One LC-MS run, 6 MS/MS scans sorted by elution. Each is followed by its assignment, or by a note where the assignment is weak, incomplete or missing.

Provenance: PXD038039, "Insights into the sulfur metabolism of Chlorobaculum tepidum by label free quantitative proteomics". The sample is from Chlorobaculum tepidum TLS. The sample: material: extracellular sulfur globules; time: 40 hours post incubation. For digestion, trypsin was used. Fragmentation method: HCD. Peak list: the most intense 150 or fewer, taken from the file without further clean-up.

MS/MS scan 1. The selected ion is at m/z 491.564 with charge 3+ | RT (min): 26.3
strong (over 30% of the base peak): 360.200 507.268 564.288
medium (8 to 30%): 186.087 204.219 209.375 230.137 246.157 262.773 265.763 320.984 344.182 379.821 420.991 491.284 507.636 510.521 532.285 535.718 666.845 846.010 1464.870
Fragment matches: no ion series assigned
Suggested sequence: not identified

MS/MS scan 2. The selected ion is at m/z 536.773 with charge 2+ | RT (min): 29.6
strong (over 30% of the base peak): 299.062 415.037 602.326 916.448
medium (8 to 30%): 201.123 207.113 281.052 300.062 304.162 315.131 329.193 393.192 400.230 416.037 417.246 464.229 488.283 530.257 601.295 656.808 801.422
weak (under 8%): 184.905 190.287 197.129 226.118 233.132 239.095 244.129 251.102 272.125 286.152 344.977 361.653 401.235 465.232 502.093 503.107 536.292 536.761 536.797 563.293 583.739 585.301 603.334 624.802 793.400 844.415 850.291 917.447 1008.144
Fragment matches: 602.326 y5, 801.422 y7, 272.125 b3, 585.301 y5-NH3, 244.129 a3, 603.334 y5 13C
Suggested sequence: EAAAQENLAR - 35%

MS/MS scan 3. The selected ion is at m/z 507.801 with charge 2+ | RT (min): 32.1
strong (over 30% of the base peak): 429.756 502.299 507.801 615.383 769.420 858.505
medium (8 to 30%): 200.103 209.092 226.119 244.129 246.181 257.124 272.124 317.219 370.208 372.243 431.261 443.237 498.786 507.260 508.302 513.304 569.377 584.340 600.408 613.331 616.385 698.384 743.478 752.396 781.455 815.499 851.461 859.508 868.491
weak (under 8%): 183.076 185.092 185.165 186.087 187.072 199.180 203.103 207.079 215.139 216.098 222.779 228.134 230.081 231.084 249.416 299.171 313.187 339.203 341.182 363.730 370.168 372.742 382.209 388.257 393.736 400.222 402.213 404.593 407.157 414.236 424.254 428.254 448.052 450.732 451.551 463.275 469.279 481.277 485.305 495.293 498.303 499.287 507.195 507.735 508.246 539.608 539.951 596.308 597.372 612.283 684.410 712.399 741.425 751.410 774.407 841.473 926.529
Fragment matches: 246.181 y2, 712.399 b6, 769.420 b7, 868.491 b8, 414.236 y4-H2O, 751.410 b7-H2O, 752.396 b7-NH3, 851.461 b8-NH3, 741.425 a7, 498.786 precursor-H2O²⁺, 507.801 precursor²⁺, 499.287 precursor-H2O²⁺ 13C, 508.302 precursor²⁺ 13C
Suggested sequence: LRAEIEGVK - 35%

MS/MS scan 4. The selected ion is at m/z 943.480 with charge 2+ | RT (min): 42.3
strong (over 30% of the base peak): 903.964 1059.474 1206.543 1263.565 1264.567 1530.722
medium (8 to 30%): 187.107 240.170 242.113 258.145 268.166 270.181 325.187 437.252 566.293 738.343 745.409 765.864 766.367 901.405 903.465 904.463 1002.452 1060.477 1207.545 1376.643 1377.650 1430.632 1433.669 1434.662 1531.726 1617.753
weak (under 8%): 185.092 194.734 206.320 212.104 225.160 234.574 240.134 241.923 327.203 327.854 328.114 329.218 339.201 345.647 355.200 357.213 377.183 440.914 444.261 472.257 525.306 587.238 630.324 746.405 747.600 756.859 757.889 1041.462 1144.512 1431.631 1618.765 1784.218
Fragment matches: no ion series assigned
Suggested sequence: no reliable match

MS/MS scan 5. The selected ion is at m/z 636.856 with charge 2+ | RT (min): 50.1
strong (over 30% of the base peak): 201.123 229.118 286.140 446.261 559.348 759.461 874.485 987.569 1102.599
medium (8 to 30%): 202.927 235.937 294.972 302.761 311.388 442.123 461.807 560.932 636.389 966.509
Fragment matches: 446.261 y4, 559.348 y5, 201.123 b2
Suggested sequence: SLDLDGIIAEVK - 80%

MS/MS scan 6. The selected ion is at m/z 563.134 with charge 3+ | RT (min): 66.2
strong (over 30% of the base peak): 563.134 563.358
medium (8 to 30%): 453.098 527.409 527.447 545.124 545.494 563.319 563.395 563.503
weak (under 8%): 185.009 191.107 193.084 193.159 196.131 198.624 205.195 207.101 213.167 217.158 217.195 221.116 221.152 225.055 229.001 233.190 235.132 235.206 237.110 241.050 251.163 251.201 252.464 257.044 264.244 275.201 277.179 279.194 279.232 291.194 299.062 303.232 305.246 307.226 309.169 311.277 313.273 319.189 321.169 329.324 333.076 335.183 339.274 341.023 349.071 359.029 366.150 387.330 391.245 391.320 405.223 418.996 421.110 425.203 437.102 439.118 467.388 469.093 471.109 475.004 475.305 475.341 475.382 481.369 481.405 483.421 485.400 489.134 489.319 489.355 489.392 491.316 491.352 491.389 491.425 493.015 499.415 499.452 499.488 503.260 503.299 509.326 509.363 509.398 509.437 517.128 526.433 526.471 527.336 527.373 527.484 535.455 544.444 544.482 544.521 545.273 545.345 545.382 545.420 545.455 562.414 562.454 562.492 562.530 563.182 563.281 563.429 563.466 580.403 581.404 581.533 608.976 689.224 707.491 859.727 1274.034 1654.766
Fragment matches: no ion series assigned
Suggested sequence: unknown